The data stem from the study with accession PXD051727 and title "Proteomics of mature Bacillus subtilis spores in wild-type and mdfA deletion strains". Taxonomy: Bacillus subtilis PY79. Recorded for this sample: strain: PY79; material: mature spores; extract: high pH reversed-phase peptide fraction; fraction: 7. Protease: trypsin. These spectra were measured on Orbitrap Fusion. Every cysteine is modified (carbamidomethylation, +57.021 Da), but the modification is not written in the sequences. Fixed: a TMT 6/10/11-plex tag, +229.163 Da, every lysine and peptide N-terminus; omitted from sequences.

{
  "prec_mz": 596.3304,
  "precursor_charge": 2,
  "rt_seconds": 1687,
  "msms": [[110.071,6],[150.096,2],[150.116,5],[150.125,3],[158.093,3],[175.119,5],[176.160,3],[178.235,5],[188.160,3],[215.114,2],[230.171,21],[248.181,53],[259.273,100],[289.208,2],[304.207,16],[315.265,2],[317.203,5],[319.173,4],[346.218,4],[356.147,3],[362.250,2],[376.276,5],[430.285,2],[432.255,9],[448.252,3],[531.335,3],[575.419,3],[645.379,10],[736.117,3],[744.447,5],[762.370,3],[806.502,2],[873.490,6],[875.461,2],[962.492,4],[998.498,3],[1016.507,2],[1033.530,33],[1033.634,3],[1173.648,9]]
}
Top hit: SITNVESGR (prob. 0.90)
Mods: only the fixed ones | Formula: C46[13C]4H87N14[15N]O18 | Error: +0.4 ppm | Matched intensity: 20% | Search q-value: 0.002 | Source protein: Glycine--tRNA ligase beta subunit (glyS, P54381) | Residues: 175-183 | Observed mass: 1190.646 Da | Peptide ends: one end was not made by the enzyme | Order taken from the database: S7-G8
Explained peaks:
158.09	y1-NH3
175.12	y1
215.11	y2-NH3
230.17	tag ion
289.21	a1
317.20	b1
319.17	y3
430.29	b2
531.34	b3
645.38	b4
744.45	b5
762.37	y7
873.49	b6
875.46	y8